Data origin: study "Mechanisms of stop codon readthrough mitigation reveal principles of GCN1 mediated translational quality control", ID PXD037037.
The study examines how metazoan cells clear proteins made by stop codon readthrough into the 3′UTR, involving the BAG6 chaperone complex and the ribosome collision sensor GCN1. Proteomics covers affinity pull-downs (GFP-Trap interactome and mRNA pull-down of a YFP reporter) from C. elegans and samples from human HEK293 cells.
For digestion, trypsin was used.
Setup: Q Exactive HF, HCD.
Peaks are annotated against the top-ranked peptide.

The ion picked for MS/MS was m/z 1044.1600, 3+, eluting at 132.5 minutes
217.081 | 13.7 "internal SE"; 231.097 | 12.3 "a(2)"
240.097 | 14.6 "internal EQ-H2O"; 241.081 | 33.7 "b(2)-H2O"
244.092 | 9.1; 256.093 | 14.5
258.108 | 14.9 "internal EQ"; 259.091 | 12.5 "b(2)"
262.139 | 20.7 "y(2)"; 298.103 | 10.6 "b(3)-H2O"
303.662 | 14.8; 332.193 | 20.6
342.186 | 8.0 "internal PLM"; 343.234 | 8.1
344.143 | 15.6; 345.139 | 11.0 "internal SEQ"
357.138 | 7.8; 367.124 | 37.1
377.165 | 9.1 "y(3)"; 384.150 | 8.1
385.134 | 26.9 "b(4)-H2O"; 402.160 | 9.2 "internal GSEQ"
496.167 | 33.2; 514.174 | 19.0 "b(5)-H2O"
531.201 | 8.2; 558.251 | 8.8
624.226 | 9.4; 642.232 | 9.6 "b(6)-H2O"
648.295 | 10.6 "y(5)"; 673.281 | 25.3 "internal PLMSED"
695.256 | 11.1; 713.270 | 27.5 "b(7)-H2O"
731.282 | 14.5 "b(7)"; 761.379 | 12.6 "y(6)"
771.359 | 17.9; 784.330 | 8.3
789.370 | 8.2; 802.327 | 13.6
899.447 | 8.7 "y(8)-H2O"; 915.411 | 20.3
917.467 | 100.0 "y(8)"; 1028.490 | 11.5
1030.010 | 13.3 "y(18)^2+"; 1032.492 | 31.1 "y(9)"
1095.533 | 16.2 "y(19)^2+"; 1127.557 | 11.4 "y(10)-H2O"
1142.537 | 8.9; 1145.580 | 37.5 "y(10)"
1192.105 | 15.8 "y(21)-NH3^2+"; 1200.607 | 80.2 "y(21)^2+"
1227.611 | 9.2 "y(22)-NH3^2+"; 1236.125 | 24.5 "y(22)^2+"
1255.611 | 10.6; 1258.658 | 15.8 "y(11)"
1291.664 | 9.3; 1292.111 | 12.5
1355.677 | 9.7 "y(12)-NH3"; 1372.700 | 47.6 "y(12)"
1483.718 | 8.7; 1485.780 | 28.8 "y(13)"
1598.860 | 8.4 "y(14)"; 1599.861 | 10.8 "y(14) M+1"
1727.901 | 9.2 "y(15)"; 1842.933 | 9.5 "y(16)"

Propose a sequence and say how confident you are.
{"EEGSEQAPLMSEDELINIIDGVLRDDDK": 0.99}

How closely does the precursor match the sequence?
The error is -2.5 ppm, given a calculated m/z of 1044.1626.